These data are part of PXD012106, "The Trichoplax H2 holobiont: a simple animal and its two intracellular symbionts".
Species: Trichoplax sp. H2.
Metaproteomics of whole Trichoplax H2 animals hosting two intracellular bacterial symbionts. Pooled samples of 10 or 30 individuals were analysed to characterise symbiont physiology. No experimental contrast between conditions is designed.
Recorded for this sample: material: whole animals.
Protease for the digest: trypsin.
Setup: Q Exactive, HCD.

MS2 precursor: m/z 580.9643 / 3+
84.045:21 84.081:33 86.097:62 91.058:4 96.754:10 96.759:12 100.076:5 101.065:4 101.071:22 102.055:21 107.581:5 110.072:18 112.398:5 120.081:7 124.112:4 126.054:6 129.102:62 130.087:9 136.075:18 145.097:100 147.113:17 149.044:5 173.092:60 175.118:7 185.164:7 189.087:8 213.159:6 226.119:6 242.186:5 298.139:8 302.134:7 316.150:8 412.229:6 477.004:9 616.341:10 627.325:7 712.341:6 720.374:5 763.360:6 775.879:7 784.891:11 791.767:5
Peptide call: TAESVLKDLDEQHQK
Chance of being right: 90%
Alternatives: none
Precursor mass error: +1.2 ppm; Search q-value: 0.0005; Source protein: Prefoldin subunit 3 (TRIADDRAFT_25500, B3RXM5)
Fragment assignments: 84.05 [Imm-E-H2O], 84.08 [Imm-K-NH3], 86.10 [Imm-L/I], 101.07 [Imm-Q], 102.06 [Imm-E], 110.07 [Imm-H], 129.10 [y1-H2O], 130.09 [y1-NH3], 145.10 [a2], 147.11 [y1], 173.09 [b2], 185.16 [int(VL-CO)], 213.16 [int(VL)], 242.19 [int(LK)], 298.14 [int(ESV-H2O)], 302.13 [b3], 316.15 [int(ESV)], 412.23 [y3], 627.33 [y10++], 720.37 [y12++], 784.89 [y13++]